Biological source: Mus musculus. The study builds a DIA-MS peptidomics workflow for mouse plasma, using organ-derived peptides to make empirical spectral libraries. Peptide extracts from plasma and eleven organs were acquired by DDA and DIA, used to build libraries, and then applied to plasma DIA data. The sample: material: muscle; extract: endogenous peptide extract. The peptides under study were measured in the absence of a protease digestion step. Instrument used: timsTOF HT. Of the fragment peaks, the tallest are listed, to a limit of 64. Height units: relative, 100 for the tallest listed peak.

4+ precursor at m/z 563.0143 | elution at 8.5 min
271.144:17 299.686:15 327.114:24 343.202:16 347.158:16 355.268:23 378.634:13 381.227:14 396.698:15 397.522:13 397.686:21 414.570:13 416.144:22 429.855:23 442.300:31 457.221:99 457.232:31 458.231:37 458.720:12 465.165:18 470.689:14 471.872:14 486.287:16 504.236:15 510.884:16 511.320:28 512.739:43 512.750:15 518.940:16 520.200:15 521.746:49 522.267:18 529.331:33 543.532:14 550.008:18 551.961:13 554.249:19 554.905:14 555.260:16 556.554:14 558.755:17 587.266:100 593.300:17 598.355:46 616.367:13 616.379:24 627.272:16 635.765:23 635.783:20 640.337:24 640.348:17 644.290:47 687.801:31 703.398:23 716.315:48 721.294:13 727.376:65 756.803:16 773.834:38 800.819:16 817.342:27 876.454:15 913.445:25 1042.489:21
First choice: KIISSSSDGSNMEGESSYSKR
P(correct): 0.99
Alternative assignments: -
Formula: C90H149N27O38S | Calculated mass: 2248.0278 Da | Error: +0.2 ppm | Matched intensity: 58% | Bond coverage: 13 of 20
Peaks accounted for: 587.27 -> y10 2+; 457.22 -> y8 2+; 727.38 -> y6; 521.75 -> y9 2+; 716.32 -> y13 2+; 644.29 -> y11 2+; 598.36 -> b6-H2O; 512.74 -> y9-H2O 2+; 773.83 -> y14 2+; 529.33 -> b5; 687.80 -> y12 2+; 442.30 -> b4; 511.32 -> b5-H2O; 817.34 -> y15 2+; 913.45 -> y8; 640.34 -> y5; 355.27 -> b3; 429.86 -> y11 3+; 635.77 -> y11-NH3 2+; 703.40 -> b7; 1042.49 -> y9; 558.76 -> prec-NH3 4+; 343.20 -> b7-H2O 2+; 299.69 -> b6-H2O 2+; 616.37 -> b6